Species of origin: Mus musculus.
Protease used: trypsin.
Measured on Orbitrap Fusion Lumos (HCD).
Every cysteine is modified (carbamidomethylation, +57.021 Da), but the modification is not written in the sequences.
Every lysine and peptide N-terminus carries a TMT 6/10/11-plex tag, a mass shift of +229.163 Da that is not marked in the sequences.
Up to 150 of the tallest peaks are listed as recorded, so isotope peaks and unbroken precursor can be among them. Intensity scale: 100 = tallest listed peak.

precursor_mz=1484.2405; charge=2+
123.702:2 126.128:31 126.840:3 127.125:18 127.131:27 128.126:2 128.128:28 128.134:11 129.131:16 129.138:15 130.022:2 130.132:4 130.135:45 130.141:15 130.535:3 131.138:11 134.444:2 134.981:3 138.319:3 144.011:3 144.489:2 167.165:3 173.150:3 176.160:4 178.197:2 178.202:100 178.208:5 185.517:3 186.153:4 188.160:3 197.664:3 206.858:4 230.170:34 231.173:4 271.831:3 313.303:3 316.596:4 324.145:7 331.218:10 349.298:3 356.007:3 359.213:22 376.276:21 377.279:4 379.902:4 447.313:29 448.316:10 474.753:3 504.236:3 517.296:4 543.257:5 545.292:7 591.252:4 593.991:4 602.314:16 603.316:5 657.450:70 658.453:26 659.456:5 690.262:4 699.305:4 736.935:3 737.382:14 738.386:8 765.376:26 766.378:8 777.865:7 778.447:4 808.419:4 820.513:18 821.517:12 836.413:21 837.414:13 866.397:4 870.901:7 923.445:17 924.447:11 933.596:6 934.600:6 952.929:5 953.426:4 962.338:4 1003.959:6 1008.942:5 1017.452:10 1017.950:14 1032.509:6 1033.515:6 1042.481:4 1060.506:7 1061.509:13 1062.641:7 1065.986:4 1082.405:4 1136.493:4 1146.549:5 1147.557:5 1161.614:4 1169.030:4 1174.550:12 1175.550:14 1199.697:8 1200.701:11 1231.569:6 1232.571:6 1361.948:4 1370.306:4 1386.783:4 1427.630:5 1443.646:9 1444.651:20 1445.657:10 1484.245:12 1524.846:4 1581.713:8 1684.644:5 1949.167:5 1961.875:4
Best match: EWGYASHN[+0.9840]GPDHWHELYPIAK at M+1 (85%)
Modifications: deamidation on N8
Elemental formula: C133[13C]8H194N32[15N]2O37
Share of listed intensity explained: 62%
Backbone bonds with an ion: 14 of 20
Source protein: Carbonic anhydrase 3 (Ca3, P16015)
Neutral mass: 2966.466 Da (M+1 peak)
Fragment assignments:
y4+ 657.450
reporter 130.135
whole tag 230.170
reporter 126.128
y2+ 447.313
reporter 128.128
reporter 127.131
y4+ 13C 658.453
b4+ 765.376
b1+ 359.213
y1+ 376.276
b5+ 836.413
reporter 127.125
y5+ 820.513
b6+ 923.445
reporter 129.131
b3+ 602.314
reporter 129.138
reporter 130.141
a4+ 737.382
b7+ 13C 1061.509
b5+ 13C 837.414
y5+ 13C 821.517
reporter 128.134
b6+ 13C 924.447
y8+ 13C 1200.701
reporter 131.138
a1+ 331.218
y2+ 13C 448.316
b4+ 13C 766.378
y8+ 1199.697
a4+ 13C 738.386
int(HW) 324.145
y7+ 1062.641
b7+ 1060.506
b2+ 545.292
a7+ 13C 1033.515
a7+ 1032.509
y6+ 933.596
y6+ 13C 934.600
y4+ 13C2 659.456
int(HELY) 543.257
b3+ 13C 603.316
y1+ 13C 377.279
a5+ 808.419
whole tag 13C 231.173
a2+ 517.296
reporter 130.132
reporter 128.126